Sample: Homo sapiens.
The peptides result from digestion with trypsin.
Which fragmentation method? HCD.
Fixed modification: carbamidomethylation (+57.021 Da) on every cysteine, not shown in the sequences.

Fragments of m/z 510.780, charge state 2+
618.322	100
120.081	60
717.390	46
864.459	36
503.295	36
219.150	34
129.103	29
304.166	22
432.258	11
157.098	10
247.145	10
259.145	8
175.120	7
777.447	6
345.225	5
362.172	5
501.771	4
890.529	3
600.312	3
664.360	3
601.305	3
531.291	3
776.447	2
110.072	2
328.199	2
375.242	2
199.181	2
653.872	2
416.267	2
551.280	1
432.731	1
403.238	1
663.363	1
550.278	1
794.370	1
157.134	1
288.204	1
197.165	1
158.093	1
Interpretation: GVFVN(deam)ASGLR (secure)
Modified residues: deamidation on N5
Theoretical neutral mass: 1019.5400 Da
Matched intensity: 91%
Bonds covered: 8 of 9
Protein's organism: Homo sapiens
Measured neutral mass: 1019.545 Da
Identified fragments: 618.32 y6, 120.08 immonium F, 717.39 y7, 864.46 y8, 503.30 y5, 219.15 internal-VF-CO, 129.10 a2, 304.17 b3, 432.26 y4, 157.10 b2, 247.15 internal-VF, 175.12 y1, 345.23 y3, 362.17 internal-FVN(deam), 501.77 precursor-H2O²⁺, 600.31 y6-H2O, 328.20 y3-NH3, 375.24 a4, 432.73 y8²⁺, 403.24 b4, 288.20 y2, 158.09 y1-NH3